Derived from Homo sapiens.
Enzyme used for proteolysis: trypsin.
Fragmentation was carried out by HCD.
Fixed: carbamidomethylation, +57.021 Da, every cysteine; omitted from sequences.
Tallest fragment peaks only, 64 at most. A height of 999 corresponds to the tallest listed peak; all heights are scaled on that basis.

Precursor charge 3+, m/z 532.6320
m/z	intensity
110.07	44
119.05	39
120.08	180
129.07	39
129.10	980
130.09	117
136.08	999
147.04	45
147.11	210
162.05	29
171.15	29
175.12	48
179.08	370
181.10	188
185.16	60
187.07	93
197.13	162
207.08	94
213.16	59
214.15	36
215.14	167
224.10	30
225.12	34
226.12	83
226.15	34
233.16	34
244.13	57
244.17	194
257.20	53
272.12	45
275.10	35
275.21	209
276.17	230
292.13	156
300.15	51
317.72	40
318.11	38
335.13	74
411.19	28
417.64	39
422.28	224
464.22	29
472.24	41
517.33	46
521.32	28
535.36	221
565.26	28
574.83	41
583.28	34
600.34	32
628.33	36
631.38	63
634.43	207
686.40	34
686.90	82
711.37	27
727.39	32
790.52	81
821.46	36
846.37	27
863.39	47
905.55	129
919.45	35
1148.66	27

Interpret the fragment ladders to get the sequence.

Precursor m/z 532.6320 at 3+ works out to 1594.874 Da neutral mass.

For the y series, read from the C-terminus and start from water plus a proton (19.018):
y1 147.11: +128.09 = K
y2 275.21: +128.10 = K
y3 422.28: +147.07 = F
y4 535.36: +113.08 = L/I
y5 634.43: +99.07 = V
y ion 790.52: +156.09 = possibly R, or G + V (order not shown)
y ion 905.55: +115.03 = D
y ion 1148.66: +243.11 = possibly D + K, or G + W (order not shown)
Between the last y ion and the whole peptide (MH+): 447.22 = a gap, left open

b series, N-terminal end first, starting from the mass of a proton (1.007):
b1 207.08: +206.07 = Y with the terminal +43.01
b2 335.13: +128.05 = Q
b ion 863.39: +528.26 = a gap, left open

Across the two ladders, b 335.13 to the complement of y 1148.66: 113.10 = L/I
Across the two ladders, b 863.39 to the complement of y 790.52: 57.02 = G
Across the two ladders, b 863.39 to the complement of y 634.43: 99.07 = V

These steps get as far as [+43.0058]-YQL<243.11>DGVVLFKK, leaving the gaps open. L is written for L/I.

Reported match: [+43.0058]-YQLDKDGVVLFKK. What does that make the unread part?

DK weighs 243.122, for the gap of 243.11.
The whole peptide comes to 1594.872 Da, against 1594.874 measured.

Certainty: firm, 99%
Fragment ions: 120.08 [imm. F], 129.10 [y1-H2O+], 130.09 [y1-NH3+], 136.08 [imm. Y], 147.11 [y1+], 179.08 [a1+], 185.16 [VL-CO internal], 207.08 [b1+], 213.16 [VL internal], 244.13 [DK internal], 257.20 [y2-H2O+], 272.12 [DGV internal], 275.21 [y2+], 276.17 [FK internal], 317.72 [y5++], 318.11 [b2-NH3+], 335.13 [b2+], 422.28 [y3+], 472.24 [LDKD internal], 517.33 [y9++], 535.36 [y4+], 574.83 [y10++], 631.38 [y11++], 634.43 [y5+], 686.40 [y12-H2O++], 686.90 [y12-NH3++], 790.52 [y7+], 863.39 [b7+], 905.55 [y8+], 1148.66 [y10+]